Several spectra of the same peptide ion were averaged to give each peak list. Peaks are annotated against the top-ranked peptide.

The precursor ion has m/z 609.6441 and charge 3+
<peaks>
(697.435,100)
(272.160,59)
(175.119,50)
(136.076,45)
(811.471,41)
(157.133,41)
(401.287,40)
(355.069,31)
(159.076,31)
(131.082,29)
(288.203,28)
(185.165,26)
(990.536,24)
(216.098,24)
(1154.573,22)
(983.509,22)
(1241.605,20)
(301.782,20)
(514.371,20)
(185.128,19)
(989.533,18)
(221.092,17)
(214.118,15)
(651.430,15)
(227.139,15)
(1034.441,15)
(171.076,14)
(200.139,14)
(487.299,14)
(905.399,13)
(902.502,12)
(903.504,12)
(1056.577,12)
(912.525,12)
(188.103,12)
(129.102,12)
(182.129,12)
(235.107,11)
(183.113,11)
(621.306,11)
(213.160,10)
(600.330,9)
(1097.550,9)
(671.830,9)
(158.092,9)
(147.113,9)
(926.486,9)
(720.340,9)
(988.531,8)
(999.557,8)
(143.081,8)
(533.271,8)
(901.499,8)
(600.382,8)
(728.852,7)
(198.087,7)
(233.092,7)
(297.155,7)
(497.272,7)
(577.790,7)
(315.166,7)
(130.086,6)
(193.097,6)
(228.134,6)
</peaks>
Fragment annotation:
ion	m/z
b3	272.160
y1	175.119
y3	401.287
b2	159.076
a2	131.082
y2	288.203
y10	1154.573
y8	983.509
y11	1241.605
y4	514.371
y5	651.430
y11²⁺	621.306
y9	1097.550
y12²⁺	671.830
y1-NH3	158.092
y7	926.486
y13-NH3²⁺	720.340
y13²⁺	728.852
int. VNT-H2O	297.155
y10²⁺	577.790
int. VNT	315.166
Possible sequences: {"SAIVNTSGNGDC[Carbamidomethyl]HIILR": "99%"}
Mods: carbamidomethylation on C12
Elemental formula: C75H127N25O26S
Intensity explained: 37%
Order not fixed by the main ion series: S1-A2, D11-C12

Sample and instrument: Organism of origin: Escherichia coli. Fragmentation was carried out by HCD.